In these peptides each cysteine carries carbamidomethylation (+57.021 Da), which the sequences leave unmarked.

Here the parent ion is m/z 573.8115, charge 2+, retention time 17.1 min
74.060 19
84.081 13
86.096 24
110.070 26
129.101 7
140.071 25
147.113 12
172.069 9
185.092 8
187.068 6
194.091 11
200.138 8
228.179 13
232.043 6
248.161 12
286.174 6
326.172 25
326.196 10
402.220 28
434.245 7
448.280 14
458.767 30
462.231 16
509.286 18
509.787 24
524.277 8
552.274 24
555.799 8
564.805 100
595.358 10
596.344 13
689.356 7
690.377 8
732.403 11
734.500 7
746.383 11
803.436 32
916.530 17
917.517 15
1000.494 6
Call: ETLAHFSLTK 0.99
Mods: none; Elemental formula: C52H83N13O16; Theoretical neutral mass: 1145.6081 Da; Share of listed intensity explained: 65%; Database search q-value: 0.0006; Protein: hexokinase (HK1, A0A5F5PLX4); Neutral mass: 1145.608 Da
Fragment annotation: 147.113 -> y1, 248.161 -> y2, 448.280 -> y4, 732.403 -> y6, 803.436 -> y7, 402.220 -> y7++, 916.530 -> y8, 458.767 -> y8++, 509.286 -> y9++, 552.274 -> b5, 1000.494 -> b9, 129.101 -> y1-H2O, 326.172 -> b3-H2O, 564.805 -> parent-H2O++, 286.174 -> internal-TLA, 74.060 -> immonium T, 84.081 -> immonium K-NH3, 86.096 -> immonium L/I, 110.070 -> immonium H

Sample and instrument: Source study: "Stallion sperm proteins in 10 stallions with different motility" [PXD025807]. Organism: Equus caballus. The sample: material: spermatozoa; method: reversed-phase UHPLC, positive ESI, Q-TOF, auto MS/MS, label-free. The protease here was trypsin. The method of fragmentation was CID.